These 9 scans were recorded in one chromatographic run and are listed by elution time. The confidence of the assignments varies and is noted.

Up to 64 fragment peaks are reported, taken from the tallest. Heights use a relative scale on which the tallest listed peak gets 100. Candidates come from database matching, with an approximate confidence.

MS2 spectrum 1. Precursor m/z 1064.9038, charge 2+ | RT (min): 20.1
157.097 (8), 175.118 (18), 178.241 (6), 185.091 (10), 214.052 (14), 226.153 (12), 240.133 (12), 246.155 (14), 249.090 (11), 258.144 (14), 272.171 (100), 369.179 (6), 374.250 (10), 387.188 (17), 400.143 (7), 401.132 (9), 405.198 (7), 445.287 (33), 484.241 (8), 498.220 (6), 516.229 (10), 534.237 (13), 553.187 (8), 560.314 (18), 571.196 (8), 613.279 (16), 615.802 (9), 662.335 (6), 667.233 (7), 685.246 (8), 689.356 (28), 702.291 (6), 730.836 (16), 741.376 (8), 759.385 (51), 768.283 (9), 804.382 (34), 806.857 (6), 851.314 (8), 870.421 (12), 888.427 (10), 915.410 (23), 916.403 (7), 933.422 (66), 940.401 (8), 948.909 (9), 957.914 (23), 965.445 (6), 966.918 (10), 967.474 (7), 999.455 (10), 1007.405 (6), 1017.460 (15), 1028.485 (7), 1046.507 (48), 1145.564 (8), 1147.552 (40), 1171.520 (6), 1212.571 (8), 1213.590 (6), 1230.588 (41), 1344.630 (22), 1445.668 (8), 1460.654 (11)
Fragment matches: [(175.118, "y1 +R"), (246.155, "y2 +A"), (374.250, "y3 +K"), (445.287, "y4 +A"), (560.314, "y5 +D"), (689.356, "y6 +E"), (804.382, "y7 +D"), (933.422, "y8 +E"), (1046.507, "y9 +I"), (1147.552, "y10 +T"), (915.410, "y8-18"), (916.403, "y8-17"), (1230.588, "y11-98"), (615.802, "y11-98(2+)"), (1344.630, "y12-98"), (401.132, "b4-18")]
First choice: ESSDS[Phospho]TNT[Phospho]TIEDEDAKAR
Est. probability: 45%
Close rivals: ESS[Phospho]DSTNT[Phospho]TIEDEDAKAR (20%); ES[Phospho]SDSTNT[Phospho]TIEDEDAKAR (20%)
The site of the modification is ambiguous.
Taxon: Mus musculus; Neutral mass: 2127.793 Da

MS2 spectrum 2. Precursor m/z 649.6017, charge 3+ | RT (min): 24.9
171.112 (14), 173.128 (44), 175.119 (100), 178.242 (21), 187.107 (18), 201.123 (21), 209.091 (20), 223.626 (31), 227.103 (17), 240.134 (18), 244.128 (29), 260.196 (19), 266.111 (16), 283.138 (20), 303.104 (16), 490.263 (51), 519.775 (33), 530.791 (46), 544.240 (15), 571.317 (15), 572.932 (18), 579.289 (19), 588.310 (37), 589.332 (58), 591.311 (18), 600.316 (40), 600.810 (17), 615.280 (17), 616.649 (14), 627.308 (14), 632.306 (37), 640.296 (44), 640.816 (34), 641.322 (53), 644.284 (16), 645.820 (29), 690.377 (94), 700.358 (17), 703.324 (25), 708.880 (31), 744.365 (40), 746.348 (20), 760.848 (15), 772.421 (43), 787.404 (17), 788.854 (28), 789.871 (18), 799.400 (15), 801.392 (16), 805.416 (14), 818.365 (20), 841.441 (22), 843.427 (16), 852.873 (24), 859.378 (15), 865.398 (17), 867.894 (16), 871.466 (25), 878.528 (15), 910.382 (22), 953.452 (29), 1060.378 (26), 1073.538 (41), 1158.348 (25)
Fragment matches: [(175.119, "y1 +R"), (490.263, "y4 +TVD"), (589.332, "y5 +V"), (690.377, "y6 +T"), (1158.348, "b10"), (571.317, "y5-18"), (772.421, "y7-17"), (1060.378, "b10-98")]
First choice: TAKDS[Phospho]DDDDDVTVTVDR
Est. probability: 50%
Close rivals: T[Phospho]AKDSDDDDDVTVTVDR (40%)
The site of the modification is ambiguous.
Taxon: Mus musculus; Neutral mass: 1945.783 Da

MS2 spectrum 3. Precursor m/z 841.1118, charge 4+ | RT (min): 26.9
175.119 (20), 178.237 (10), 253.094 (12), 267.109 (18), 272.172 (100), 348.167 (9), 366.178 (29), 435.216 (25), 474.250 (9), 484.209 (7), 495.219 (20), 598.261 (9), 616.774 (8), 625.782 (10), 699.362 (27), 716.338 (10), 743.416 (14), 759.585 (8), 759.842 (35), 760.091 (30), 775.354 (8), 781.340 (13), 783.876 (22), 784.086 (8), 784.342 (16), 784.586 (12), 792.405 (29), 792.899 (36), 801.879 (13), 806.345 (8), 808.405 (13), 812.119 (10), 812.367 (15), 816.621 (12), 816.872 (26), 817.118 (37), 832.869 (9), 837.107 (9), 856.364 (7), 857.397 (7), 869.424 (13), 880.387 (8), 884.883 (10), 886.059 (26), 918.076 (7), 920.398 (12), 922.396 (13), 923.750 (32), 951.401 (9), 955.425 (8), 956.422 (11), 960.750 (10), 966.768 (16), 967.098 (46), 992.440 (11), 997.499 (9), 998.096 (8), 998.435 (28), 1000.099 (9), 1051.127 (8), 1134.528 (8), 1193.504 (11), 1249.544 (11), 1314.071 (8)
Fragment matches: [(175.119, "y1 +R"), (272.172, "y2 +P"), (781.340, "y6"), (484.209, "y8(2+) +GE"), (956.422, "y26(3+)"), (784.086, "y28(4+) +HE"), (366.178, "b3 +LDH"), (495.219, "b4 +E"), (348.167, "b6(2+) +LS"), (808.405, "b7 +L"), (869.424, "y8-98"), (435.216, "y8-98(2+)"), (625.782, "y11-98(2+)"), (856.364, "y16-98(2+)"), (884.883, "y17-98(2+)"), (920.398, "y18-98(2+)"), (998.435, "b19-18(2+)"), (816.621, "p-98(4+)"), (784.342, "y28(4+) M+1"), (784.586, "y28(4+) M+2"), (816.872, "p-98(4+) M+1"), (817.118, "p-98(4+) M+2")]
First choice: LDHELSLDRESEAGTGSSEHEDGEREGS[Phospho]PR
Est. probability: 90%
Close rivals: nothing close
Modified residues: phosphorylation on S28; Bond coverage: 9 of 29; Taxon: Mus musculus; Neutral mass: 3360.418 Da

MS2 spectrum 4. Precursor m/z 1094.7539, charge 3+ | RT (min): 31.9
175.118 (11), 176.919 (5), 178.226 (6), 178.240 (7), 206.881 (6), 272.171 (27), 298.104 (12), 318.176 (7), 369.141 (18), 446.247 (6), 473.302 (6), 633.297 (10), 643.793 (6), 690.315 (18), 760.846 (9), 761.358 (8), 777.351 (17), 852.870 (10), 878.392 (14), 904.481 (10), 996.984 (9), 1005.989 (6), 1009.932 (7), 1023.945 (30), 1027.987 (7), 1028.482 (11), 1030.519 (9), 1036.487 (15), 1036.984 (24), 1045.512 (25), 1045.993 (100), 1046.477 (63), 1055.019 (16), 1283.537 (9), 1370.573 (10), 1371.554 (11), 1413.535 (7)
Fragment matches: [(318.176, "y4"), (633.297, "y9"), (690.315, "y10 +G"), (777.351, "y11 +S"), (878.392, "y12 +T"), (1283.537, "y16"), (1370.573, "y17 +S"), (298.104, "b3-98"), (369.141, "b4-98"), (1413.535, "b16-98")]
First choice: [Acetyl]-ADS[Phospho]ASESDTDAAGGGPAAMQSSC[Carbamidomethyl]SATSGGSGGGGGGK
Est. probability: 45%
Close rivals: [Acetyl]-ADSASES[Phospho]DTDAAGGGPAAMQSSC[Carbamidomethyl]SATSGGSGGGGGGK (20%); [Acetyl]-ADSASESDT[Phospho]DAAGGGPAAMQSSC[Carbamidomethyl]SATSGGSGGGGGGK (10%); [Acetyl]-ADSAS[Phospho]ESDTDAAGGGPAAMQSSC[Carbamidomethyl]SATSGGSGGGGGGK (5%)
The site of the modification is ambiguous.
Taxon: Mus musculus; Neutral mass: 3281.240 Da

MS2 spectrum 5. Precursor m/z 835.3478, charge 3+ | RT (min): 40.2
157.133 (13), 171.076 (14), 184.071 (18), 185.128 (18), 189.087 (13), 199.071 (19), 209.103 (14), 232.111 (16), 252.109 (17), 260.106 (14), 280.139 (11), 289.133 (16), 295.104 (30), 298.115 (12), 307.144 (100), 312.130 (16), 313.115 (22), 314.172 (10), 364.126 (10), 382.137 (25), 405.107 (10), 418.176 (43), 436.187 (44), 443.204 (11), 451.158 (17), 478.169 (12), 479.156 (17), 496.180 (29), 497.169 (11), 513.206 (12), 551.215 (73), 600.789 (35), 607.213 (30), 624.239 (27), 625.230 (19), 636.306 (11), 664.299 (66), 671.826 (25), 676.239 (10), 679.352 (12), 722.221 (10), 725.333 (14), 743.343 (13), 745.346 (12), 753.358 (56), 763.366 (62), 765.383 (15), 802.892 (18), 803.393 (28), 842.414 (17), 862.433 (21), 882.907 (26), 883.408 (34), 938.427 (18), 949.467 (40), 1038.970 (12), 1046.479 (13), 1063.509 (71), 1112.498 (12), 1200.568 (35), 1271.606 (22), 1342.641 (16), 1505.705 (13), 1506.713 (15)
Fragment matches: [(307.144, "y2 +C[Carbamidomethyl]K"), (436.187, "y3 +E"), (551.215, "y4 +D"), (664.299, "y5 +I"), (763.366, "y6 +V"), (862.433, "y7 +V"), (949.467, "y8 +S"), (1063.509, "y9 +N"), (1200.568, "y10 +H"), (600.789, "y10(2+)"), (1271.606, "y11 +A"), (636.306, "y11(2+)"), (1342.641, "y12 +A"), (671.826, "y12(2+)"), (1505.705, "y13 +Y"), (753.358, "y13(2+)"), (802.892, "y14(2+) +V"), (882.907, "y15(2+) +C[Carbamidomethyl]"), (289.133, "y2-18"), (418.176, "y3-18"), (1046.479, "y9-17"), (938.427, "y16-17(2+)"), (199.071, "b2-98"), (313.115, "b3-98"), (722.221, "b6-18"), (209.103, "internal-AH"), (232.111, "internal-C[Carbamidomethyl]V-28"), (252.109, "internal-HN"), (260.106, "internal-C[Carbamidomethyl]V"), (280.139, "internal-AAH"), (405.107, "internal-DEC[Carbamidomethyl]"), (443.204, "internal-YAAH"), (803.393, "y14(2+) M+1"), (883.408, "y15(2+) M+1"), (1506.713, "y13 M+1")]
First choice: ES[Phospho]NSNQC[Carbamidomethyl]VYAAHNSVVIDEC[Carbamidomethyl]K
Est. probability: 60%
Close rivals: ESNS[Phospho]NQC[Carbamidomethyl]VYAAHNSVVIDEC[Carbamidomethyl]K (40%)
The site of the modification is ambiguous.
Neutral mass: 2503.022 Da

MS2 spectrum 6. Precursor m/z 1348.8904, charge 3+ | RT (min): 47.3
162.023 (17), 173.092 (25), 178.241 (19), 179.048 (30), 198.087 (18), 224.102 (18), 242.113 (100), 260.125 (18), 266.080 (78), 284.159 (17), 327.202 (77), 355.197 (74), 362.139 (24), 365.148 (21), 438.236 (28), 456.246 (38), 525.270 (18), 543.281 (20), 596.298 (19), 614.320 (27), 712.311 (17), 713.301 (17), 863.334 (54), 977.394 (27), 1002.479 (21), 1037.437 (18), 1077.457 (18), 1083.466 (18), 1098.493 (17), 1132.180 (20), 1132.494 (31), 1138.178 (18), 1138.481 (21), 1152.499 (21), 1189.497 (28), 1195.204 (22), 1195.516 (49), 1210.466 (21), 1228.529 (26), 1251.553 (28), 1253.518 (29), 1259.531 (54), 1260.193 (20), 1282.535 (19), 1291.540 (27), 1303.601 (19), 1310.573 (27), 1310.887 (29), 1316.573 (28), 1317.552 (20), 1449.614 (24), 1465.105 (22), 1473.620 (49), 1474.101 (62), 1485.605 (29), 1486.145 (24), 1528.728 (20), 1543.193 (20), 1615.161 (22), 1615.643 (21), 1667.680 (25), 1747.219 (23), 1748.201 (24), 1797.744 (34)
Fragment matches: [(179.048, "y1 +C[Carbamidomethyl]"), (266.080, "y2 +S"), (365.148, "y3 +V"), (863.334, "y7"), (977.394, "y8 +N"), (1449.614, "y13"), (1210.466, "y22(2+)"), (173.092, "b2 +TA"), (260.125, "b3 +S"), (242.113, "b3-18"), (355.197, "b4-18"), (456.246, "b5-18"), (543.281, "b6-18"), (614.320, "b7-18"), (1002.479, "b11-98"), (1037.437, "b20-17(2+)"), (1138.481, "b22-17(2+)"), (362.139, "internal-TME")]
First choice: TASLTSASS[Phospho]VDGSRPQPC[Carbamidomethyl]AHSDSSEGMGQVNHTMEVSC[Carbamidomethyl]
Est. probability: 20%
Close rivals: TAS[Phospho]LTSASSVDGSRPQPC[Carbamidomethyl]AHSDSSEGMGQVNHTMEVSC[Carbamidomethyl] (15%); TASLTS[Phospho]ASSVDGSRPQPC[Carbamidomethyl]AHSDSSEGMGQVNHTMEVSC[Carbamidomethyl] (15%); TASLTSAS[Phospho]SVDGSRPQPC[Carbamidomethyl]AHSDSSEGMGQVNHTMEVSC[Carbamidomethyl] (10%)
The site of the modification is ambiguous.
Neutral mass: 4043.649 Da

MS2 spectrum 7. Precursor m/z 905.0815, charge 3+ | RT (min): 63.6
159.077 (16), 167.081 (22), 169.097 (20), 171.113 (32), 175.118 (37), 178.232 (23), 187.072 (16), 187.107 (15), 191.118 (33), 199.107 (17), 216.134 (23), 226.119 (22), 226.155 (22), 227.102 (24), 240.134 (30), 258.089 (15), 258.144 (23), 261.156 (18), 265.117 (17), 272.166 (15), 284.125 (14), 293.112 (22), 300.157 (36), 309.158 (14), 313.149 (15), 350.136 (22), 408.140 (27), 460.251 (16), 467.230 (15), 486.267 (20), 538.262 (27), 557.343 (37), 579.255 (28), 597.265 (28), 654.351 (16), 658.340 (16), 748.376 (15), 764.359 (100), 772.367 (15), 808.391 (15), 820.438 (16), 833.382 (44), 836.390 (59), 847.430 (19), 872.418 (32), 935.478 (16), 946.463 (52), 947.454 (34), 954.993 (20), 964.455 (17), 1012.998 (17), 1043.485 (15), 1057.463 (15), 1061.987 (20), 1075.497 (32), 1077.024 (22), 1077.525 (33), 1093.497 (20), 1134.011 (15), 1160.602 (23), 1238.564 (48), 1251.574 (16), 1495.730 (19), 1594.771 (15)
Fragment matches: [(175.118, "y1 +R"), (467.230, "y3 +YE"), (538.262, "y4 +A"), (764.359, "y6 +PE"), (171.113, "b2 +LG"), (300.157, "b3 +E"), (833.382, "y7-98"), (946.463, "y8-98"), (1075.497, "y9-98"), (1238.564, "y10-98"), (1495.730, "y12-98"), (1594.771, "y13-98"), (954.993, "y16-98(2+)"), (1077.024, "y18-98(2+)"), (1251.574, "y21-98(2+)"), (872.418, "p-98(3+)"), (350.136, "internal-GEY"), (408.140, "internal-YED"), (1077.525, "y18-98(2+) M+1")]
First choice: LGEYEDVSKVEKYEIS[Phospho]PEAYER
Est. probability: 99%
Close rivals: nothing close
Modified residues: phosphorylation on S16; Bond coverage: 6 of 21; Taxon: Mus musculus; Neutral mass: 2712.223 Da

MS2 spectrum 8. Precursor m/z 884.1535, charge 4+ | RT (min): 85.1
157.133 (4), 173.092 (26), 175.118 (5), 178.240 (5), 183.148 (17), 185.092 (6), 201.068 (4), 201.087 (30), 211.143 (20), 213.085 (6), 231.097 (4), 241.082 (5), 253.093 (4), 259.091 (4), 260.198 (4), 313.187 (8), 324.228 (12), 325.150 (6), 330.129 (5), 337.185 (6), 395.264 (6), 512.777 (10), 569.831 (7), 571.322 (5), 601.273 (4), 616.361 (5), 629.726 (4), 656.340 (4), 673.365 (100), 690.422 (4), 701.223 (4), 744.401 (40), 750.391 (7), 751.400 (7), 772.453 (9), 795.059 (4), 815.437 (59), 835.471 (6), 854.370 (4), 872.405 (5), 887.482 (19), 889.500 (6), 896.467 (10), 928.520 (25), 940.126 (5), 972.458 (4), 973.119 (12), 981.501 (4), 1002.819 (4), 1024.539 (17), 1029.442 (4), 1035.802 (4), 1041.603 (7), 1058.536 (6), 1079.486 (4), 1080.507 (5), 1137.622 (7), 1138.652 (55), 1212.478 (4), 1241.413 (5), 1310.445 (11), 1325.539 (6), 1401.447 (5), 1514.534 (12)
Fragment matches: [(260.198, "y2 +IK"), (616.361, "y6"), (772.453, "y8 +VG"), (887.482, "y9 +D"), (1024.539, "y10 +H"), (512.777, "y10(2+)"), (1137.622, "y11 +L"), (896.467, "y17(2+)"), (972.458, "y27(3+)"), (201.087, "b2 +AE"), (330.129, "b3 +E"), (173.092, "a2")]
First choice: AEETGMSSEDDGLPRS[Phospho]PPEMSLLHDVGPGTTIK
Est. probability: 55%
Close rivals: AEETGMS[Phospho]SEDDGLPRSPPEMSLLHDVGPGTTIK (15%); AEETGMSS[Phospho]EDDGLPRSPPEMSLLHDVGPGTTIK (10%); AEET[Phospho]GMSSEDDGLPRSPPEMSLLHDVGPGTTIK (5%)
The site of the modification is ambiguous.
Taxon: Mus musculus; Neutral mass: 3532.585 Da

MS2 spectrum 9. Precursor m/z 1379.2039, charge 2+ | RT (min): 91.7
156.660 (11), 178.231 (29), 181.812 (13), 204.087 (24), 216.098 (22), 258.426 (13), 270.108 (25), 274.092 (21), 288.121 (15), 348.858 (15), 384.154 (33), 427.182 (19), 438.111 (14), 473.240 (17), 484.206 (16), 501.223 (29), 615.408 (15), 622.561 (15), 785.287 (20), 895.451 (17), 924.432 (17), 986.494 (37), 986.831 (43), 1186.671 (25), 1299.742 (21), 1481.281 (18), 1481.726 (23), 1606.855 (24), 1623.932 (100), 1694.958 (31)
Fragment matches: [(615.408, "y5"), (1186.671, "y10"), (1299.742, "y11 +L"), (1623.932, "y14 +PNI"), (1694.958, "y15 +A"), (288.121, "b3 +DAT"), (501.223, "b5 +NV"), (270.108, "b3-18"), (384.154, "b4-18"), (484.206, "b5-17"), (785.287, "b8-17"), (216.098, "internal-TN")]
First choice: DATNVGDEGGFAPNILENKEALELLK
Est. probability: 90%
Close rivals: nothing close
Modified residues: none; Bond coverage: 7 of 25; Taxon: Mus musculus; Neutral mass: 2756.393 Da

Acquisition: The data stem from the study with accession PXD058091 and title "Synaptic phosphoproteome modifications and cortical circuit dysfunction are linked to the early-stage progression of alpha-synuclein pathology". The analysed material came from Mus musculus. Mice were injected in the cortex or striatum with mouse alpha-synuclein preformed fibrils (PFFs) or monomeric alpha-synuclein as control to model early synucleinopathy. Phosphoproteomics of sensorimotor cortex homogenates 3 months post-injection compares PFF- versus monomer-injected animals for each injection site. Experimental condition: strain: C57; material: sensorimotor cortex homogenate; treatment: alpha-synuclein preformed fibrils; time: 3 months post-injection; extract: phosphopeptide enrichment (PolyMAC). Cleaved with trypsin. Run on Orbitrap Fusion Lumos, fragmented with HCD.